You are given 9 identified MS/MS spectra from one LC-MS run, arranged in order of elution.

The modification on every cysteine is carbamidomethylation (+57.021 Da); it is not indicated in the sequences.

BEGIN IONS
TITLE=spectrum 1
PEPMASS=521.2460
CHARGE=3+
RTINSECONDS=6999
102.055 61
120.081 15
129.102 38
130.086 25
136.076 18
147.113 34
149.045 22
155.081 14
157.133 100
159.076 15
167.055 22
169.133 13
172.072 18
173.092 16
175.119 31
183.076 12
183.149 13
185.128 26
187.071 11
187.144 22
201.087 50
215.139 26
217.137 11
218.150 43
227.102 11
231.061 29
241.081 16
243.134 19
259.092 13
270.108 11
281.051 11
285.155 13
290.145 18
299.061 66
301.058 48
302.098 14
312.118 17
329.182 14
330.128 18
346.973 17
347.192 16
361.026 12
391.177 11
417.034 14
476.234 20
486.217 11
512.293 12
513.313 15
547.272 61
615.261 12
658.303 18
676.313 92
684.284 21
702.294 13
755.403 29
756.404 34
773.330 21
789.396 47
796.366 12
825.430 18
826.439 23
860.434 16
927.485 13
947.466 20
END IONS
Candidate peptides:
1. ALDDAESALEAEEAK - very high, 99%
Cleavages seen: 11 of 14 | Protein's organism: Brugia malayi
Peak annotations:
| m/z | ion |
|---|---|
| 102.055 | imm(E) |
| 129.102 | y1-H2O |
| 130.086 | y1-NH3 |
| 147.113 | y1 |
| 157.133 | a2 |
| 185.128 | b2 |
| 218.150 | y2 |
| 302.098 | internal DDA |
| 312.118 | internal EAE-H2O |
| 329.182 | y3-H2O |
| 330.128 | internal EAE |
| 347.192 | y3 |
| 476.234 | y4 |
| 486.217 | b5 |
| 547.272 | y5 |
| 615.261 | b6 |
| 658.303 | y6-H2O |
| 676.313 | y6 |
| 684.284 | b7-H2O |
| 702.294 | b7 |
| 773.330 | b8 |
| 789.396 | y7 |
| 860.434 | y8 |
| 947.466 | y9 |

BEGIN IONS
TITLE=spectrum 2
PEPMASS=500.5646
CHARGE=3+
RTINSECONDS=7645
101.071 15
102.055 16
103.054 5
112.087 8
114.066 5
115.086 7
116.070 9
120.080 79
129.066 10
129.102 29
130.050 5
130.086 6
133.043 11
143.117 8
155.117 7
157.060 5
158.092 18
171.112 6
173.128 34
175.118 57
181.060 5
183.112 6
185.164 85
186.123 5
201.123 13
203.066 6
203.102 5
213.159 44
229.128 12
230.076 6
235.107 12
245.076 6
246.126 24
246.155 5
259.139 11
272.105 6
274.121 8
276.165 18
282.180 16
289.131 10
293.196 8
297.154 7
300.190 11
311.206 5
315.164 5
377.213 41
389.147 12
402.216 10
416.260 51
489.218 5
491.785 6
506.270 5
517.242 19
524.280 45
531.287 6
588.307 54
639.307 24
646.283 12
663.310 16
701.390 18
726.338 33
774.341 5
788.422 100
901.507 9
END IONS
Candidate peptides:
1. KCLDEQSDFTTR - very high, 99%
Cleavages seen: 10 of 11
Peak annotations:
| m/z | ion |
|---|---|
| 101.071 | imm(Q) |
| 102.055 | imm(E) |
| 112.087 | imm(R-NH3) |
| 120.080 | imm(F) |
| 133.043 | imm(C(cam)) |
| 158.092 | y1-NH3 |
| 175.118 | y1 |
| 259.139 | y2-NH3 |
| 272.105 | b2-NH3 |
| 276.165 | y2 |
| 289.131 | b2 |
| 377.213 | y3 |
| 389.147 | internal CLD |
| 402.216 | b3 |
| 506.270 | y4-H2O |
| 517.242 | b4 |
| 524.280 | y4 |
| 639.307 | y5 |
| 646.283 | b5 |
| 726.338 | y6 |
| 774.341 | b6 |
Probable co-eluting peptide: VLSIGDGIAR, 2+, precursor 500.79. Ions: b2 213.159, y2 246.155, b3 300.190, y4 416.260, y5 531.287, y6 588.307, y7 701.390, y8 788.422, y9 901.507

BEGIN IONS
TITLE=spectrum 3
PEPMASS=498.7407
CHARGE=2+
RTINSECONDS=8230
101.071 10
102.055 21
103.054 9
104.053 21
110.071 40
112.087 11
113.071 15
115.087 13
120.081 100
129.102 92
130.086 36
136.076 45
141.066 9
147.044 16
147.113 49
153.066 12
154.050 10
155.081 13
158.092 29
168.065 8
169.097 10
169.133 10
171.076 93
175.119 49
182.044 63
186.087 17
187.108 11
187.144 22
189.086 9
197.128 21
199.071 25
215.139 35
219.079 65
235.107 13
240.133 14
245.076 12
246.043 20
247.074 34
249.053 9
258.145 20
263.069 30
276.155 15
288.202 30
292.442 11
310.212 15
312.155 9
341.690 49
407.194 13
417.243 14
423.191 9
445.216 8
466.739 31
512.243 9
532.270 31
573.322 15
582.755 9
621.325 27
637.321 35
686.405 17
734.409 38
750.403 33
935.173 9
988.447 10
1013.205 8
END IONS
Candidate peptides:
1. DM(ox)LTLMEK - high, 95%
2. DMLTLM(ox)EK - very low, 5%
These differ only in where the modification sits.
Cleavages seen: 5 of 7 | Protein's organism: Brugia malayi
Peak annotations, taking the likeliest candidate:
| m/z | ion |
|---|---|
| 102.055 | imm(E) |
| 104.053 | imm(M) |
| 129.102 | y1-H2O |
| 130.086 | y1-NH3 |
| 147.113 | y1 |
| 199.071 | b2-CH4SO |
| 258.145 | y2-H2O |
| 263.069 | b2 |
| 276.155 | y2 |
| 312.155 | b3-CH4SO |
| 407.194 | y3 |
| 466.739 | precursor-CH4SO(2+) |
| 621.325 | y5 |
| 734.409 | y6 |

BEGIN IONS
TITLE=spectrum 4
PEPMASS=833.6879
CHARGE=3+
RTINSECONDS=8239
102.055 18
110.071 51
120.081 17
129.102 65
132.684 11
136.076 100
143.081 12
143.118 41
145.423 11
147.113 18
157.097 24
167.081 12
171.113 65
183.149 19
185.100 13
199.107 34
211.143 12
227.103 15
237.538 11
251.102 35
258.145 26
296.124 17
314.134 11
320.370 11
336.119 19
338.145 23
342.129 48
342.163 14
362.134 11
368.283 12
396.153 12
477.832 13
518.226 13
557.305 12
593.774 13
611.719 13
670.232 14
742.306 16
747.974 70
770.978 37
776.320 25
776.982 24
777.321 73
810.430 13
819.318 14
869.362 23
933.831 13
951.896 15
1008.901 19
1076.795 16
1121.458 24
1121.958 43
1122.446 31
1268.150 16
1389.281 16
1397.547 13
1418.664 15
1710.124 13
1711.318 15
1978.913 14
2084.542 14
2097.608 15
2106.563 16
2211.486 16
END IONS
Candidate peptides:
1. VASPEDYGDYTDPLEAHEESM(ox)K - high, 90%
Cleavages seen: 6 of 21 | Protein's organism: Brugia malayi
Peak annotations:
| m/z | ion |
|---|---|
| 102.055 | imm(E) |
| 110.071 | imm(H) |
| 129.102 | y1-H2O |
| 136.076 | imm(Y) |
| 143.118 | a2 |
| 147.113 | y1 |
| 171.113 | b2 |
| 258.145 | b3 |
| 296.124 | internal SPE-H2O |
| 314.134 | internal SPE |
| 336.119 | internal DYG |
| 338.145 | internal EAH |
| 342.129 | internal PED |
| 396.153 | internal HEE |
| 593.774 | y10(2+) |
| 747.974 | y19(3+) |
| 776.320 | y6 |
| 776.982 | y20(3+) |
| 869.362 | y15(2+) |
| 1121.458 | y19(2+) |
| 1121.958 | y19(2+) M+1 |

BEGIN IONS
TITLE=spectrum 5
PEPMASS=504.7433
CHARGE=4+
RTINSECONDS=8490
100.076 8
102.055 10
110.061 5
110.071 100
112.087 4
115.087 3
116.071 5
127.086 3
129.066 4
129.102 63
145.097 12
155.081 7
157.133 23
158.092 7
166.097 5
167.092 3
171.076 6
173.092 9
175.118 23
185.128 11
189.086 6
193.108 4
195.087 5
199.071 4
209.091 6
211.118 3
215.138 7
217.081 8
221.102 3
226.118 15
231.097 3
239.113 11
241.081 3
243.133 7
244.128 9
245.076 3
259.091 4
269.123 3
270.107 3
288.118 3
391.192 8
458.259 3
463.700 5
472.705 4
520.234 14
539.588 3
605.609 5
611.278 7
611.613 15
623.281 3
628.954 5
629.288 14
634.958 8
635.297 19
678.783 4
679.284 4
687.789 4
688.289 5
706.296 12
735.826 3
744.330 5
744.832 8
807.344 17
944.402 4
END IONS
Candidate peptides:
1. IATDKLEEATHTADESER - very high, 99%
Cleavages seen: 10 of 17
Peak annotations:
| m/z | ion |
|---|---|
| 102.055 | imm(E) |
| 110.071 | imm(H) |
| 112.087 | imm(R-NH3) |
| 145.097 | internal AT-CO |
| 155.081 | internal AT-H2O |
| 157.133 | a2 |
| 158.092 | y1-NH3 |
| 173.092 | internal AT |
| 175.118 | y1 |
| 185.128 | b2 |
| 189.086 | internal TD-CO |
| 199.071 | internal TD-H2O |
| 211.118 | internal TH-CO |
| 215.138 | internal LE-CO |
| 217.081 | internal TD |
| 221.102 | internal TH-H2O |
| 231.097 | internal EE-CO |
| 239.113 | internal TH |
| 241.081 | internal EE-H2O |
| 243.133 | internal LE |
| 244.128 | internal DK |
| 245.076 | internal DE |
| 259.091 | internal EE |
| 270.107 | internal ATD-H2O |
| 288.118 | internal ATD |
| 391.192 | y3 |
| 458.259 | internal TDKL |
| 463.700 | y8-H2O(2+) |
| 472.705 | y8(2+) |
| 520.234 | y4 |
| 611.278 | y16(3+) |
| 634.958 | y17(3+) |
| 678.783 | y12-H2O(2+) |
| 679.284 | y12-H2O(2+) M+1 |
| 687.789 | y12(2+) |
| 688.289 | y6-H2O |
| 706.296 | y6 |
| 744.330 | y13(2+) |
| 744.832 | y13(2+) M+1 |
| 807.344 | y7 |
| 944.402 | y8 |

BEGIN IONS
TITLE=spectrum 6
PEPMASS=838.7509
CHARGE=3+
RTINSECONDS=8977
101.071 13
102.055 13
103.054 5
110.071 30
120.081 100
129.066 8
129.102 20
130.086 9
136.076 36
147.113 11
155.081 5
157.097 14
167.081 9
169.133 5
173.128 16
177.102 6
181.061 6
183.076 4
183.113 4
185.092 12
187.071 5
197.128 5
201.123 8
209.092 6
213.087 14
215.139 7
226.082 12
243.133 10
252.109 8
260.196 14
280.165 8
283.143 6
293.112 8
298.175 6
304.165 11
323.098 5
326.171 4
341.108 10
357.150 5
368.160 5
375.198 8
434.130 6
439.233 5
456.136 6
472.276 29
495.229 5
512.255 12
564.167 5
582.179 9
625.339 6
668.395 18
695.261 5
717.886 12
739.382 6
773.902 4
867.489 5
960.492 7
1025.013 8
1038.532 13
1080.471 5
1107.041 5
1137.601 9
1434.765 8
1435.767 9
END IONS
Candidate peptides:
1. VGFYENNQQPSIVGELNLHNNK - high, 90%
Cleavages seen: 10 of 21 | Protein's organism: Brugia malayi
Peak annotations:
| m/z | ion |
|---|---|
| 101.071 | imm(Q) |
| 102.055 | imm(E) |
| 110.071 | imm(H) |
| 120.081 | imm(F) |
| 129.102 | a2 |
| 130.086 | y1-NH3 |
| 136.076 | imm(Y) |
| 147.113 | y1 |
| 157.097 | b2 |
| 167.081 | internal PS-H2O |
| 173.128 | internal SI-CO |
| 183.113 | internal SI-H2O |
| 185.092 | internal PS |
| 187.071 | internal GE |
| 201.123 | internal SI |
| 215.139 | internal EL-CO |
| 243.133 | internal EL |
| 252.109 | internal HN |
| 280.165 | internal PSI-H2O |
| 293.112 | internal YE |
| 298.175 | internal PSI |
| 304.165 | b3 |
| 357.150 | internal NNQ |
| 368.160 | internal GFY |
| 375.198 | y3 |
| 495.229 | y4-NH3 |
| 512.255 | y4 |
| 625.339 | y5 |
| 717.886 | y13(2+) |
| 739.382 | y6 |
| 1038.532 | y9 |
| 1080.471 | b9 |
| 1137.601 | y10 |
| 1434.765 | y13 |
| 1435.767 | y13 M+1 |

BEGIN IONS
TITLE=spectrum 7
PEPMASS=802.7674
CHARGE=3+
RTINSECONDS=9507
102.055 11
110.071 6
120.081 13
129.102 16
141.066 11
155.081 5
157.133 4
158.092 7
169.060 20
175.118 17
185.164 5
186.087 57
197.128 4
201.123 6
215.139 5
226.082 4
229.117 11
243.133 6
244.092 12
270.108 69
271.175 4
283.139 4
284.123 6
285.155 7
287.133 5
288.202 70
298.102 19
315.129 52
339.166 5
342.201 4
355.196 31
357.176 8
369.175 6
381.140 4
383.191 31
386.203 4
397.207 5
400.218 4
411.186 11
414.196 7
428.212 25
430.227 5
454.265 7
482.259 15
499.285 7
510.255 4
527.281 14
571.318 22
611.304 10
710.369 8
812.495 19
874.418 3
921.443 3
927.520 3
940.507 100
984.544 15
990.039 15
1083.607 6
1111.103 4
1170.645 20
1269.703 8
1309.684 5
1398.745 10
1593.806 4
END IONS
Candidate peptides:
1. ANELVPGDIVEVSVGDKIPADLR - very high, 99%
Cleavages seen: 14 of 22 | Protein's organism: Brugia malayi
Peak annotations:
| m/z | ion |
|---|---|
| 102.055 | imm(E) |
| 155.081 | internal PG |
| 158.092 | a2 |
| 169.060 | b2-NH3 |
| 175.118 | y1 |
| 186.087 | b2 |
| 197.128 | internal VP |
| 201.123 | internal DI-CO |
| 215.139 | internal EL-CO |
| 226.082 | internal NE-H2O |
| 229.117 | internal DI |
| 243.133 | internal EL |
| 244.092 | internal NE |
| 270.108 | internal PGD |
| 271.175 | y2-NH3 |
| 284.123 | internal PAD |
| 287.133 | a3 |
| 288.202 | y2 |
| 298.102 | b3-NH3 |
| 315.129 | b3 |
| 339.166 | internal NEL-H2O |
| 342.201 | internal ELV |
| 357.176 | internal NEL |
| 369.175 | internal VPGD |
| 383.191 | internal PGDI |
| 386.203 | y3-NH3 |
| 397.207 | internal IPAD |
| 400.218 | a4 |
| 411.186 | b4-NH3 |
| 428.212 | b4 |
| 454.265 | internal DKIP |
| 482.259 | internal PGDIV |
| 499.285 | a5 |
| 510.255 | b5-NH3 |
| 527.281 | b5 |
| 571.318 | y5 |
| 611.304 | internal PGDIVE |
| 812.495 | y7 |
| 927.520 | y8 |
| 940.507 | y18(2+) |
| 984.544 | y9 |
| 990.039 | y19(2+) |
| 1083.607 | y10 |
| 1111.103 | y21(2+) |
| 1170.645 | y11 |
| 1269.703 | y12 |
| 1398.745 | y13 |

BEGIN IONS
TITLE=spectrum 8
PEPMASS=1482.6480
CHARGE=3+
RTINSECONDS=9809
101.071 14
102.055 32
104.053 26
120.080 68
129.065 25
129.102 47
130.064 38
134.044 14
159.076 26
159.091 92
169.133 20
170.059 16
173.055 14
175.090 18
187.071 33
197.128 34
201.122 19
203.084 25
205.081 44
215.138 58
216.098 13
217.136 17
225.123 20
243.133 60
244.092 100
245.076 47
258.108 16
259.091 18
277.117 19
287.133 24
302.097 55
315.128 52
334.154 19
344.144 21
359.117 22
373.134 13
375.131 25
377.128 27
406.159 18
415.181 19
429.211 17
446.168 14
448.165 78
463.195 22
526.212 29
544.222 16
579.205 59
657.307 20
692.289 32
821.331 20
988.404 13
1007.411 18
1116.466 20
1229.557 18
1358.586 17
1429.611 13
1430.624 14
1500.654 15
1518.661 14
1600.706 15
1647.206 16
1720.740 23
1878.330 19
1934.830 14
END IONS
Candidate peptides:
1. EIADDLSDEQLEAAVDEIDEDGSGKIEFEEFWELMAGDAD - high, 90%
Cleavages seen: 16 of 39 | Protein's organism: Brugia malayi
Peak annotations:
| m/z | ion |
|---|---|
| 101.071 | imm(Q) |
| 102.055 | a1 |
| 104.053 | imm(M) |
| 120.080 | imm(F) |
| 129.065 | internal AG |
| 134.044 | y1 |
| 159.091 | imm(W) |
| 173.055 | internal DG |
| 175.090 | internal MA-CO |
| 187.071 | y2-H2O |
| 201.122 | internal LS |
| 203.084 | internal MA |
| 205.081 | y2 |
| 215.138 | a2 |
| 225.123 | b2-H2O |
| 243.133 | b2 |
| 244.092 | internal AGD |
| 245.076 | internal DE |
| 258.108 | internal EQ |
| 259.091 | internal EE |
| 277.117 | internal EF |
| 302.097 | y3-H2O |
| 315.128 | internal AGDA |
| 334.154 | internal FW |
| 344.144 | internal DDL |
| 359.117 | y4-H2O |
| 373.134 | internal DEQ |
| 375.131 | internal MAGD |
| 377.128 | y4 |
| 406.159 | internal EFE |
| 415.181 | internal IADD |
| 429.211 | internal WEL |
| 448.165 | y5 |
| 463.195 | internal EFW |
| 526.212 | b5-H2O |
| 544.222 | b5 |
| 579.205 | y6 |
| 657.307 | b6 |
| 692.289 | y7 |
| 821.331 | y8 |
| 988.404 | b9 |
| 1007.411 | y9 |
| 1116.466 | b10 |
| 1229.557 | b11 |
| 1358.586 | b12 |
| 1500.654 | b14 |
| 1720.740 | y31-H2O(2+) |

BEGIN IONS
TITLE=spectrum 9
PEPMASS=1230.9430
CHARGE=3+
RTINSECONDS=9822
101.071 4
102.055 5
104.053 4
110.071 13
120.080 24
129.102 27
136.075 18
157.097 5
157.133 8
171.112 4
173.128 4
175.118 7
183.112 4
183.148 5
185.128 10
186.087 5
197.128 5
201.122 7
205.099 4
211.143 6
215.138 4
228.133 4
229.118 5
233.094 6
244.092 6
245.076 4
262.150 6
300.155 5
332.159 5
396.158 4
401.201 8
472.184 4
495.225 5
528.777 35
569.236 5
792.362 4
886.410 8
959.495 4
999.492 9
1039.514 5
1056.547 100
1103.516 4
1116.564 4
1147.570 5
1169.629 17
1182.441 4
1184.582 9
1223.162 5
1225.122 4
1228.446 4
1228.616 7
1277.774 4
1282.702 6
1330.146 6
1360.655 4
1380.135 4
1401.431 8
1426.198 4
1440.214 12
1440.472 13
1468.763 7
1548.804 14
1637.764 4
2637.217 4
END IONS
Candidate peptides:
1. ALTDIDEQINAFESALNETFGEILPPMNELISR - high, 90%
Cleavages seen: 11 of 32
Peak annotations:
| m/z | ion |
|---|---|
| 101.071 | imm(Q) |
| 102.055 | imm(E) |
| 104.053 | imm(M) |
| 120.080 | imm(F) |
| 157.133 | a2 |
| 173.128 | internal IS-CO |
| 175.118 | y1 |
| 183.112 | internal IS-H2O |
| 183.148 | internal LP-CO |
| 185.128 | b2 |
| 186.087 | internal NA |
| 197.128 | internal LT-H2O |
| 201.122 | internal IS |
| 211.143 | internal LP |
| 215.138 | internal LT |
| 228.133 | internal IN |
| 229.118 | internal DI |
| 244.092 | internal NE |
| 245.076 | internal DE |
| 262.150 | y2 |
| 300.155 | internal GEI |
| 401.201 | b4 |
| 472.184 | internal PMNE |
| 528.777 | y9(2+) |
| 569.236 | internal PPMNE |
| 886.410 | b8 |
| 959.495 | y8 |
| 999.492 | b9 |
| 1039.514 | y9-NH3 |
| 1056.547 | y9 |
| 1169.629 | y10 |
| 1184.582 | b11 |
| 1282.702 | y11 |

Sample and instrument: This sample is of Brugia malayi origin. Recorded for this sample: material: whole worms; time: adult male; treatment: PNGase F deglycosylation in 18O water; extract: total tryptic peptides (no enrichment). Cleaved with trypsin. Acquisition instrument: Q Exactive.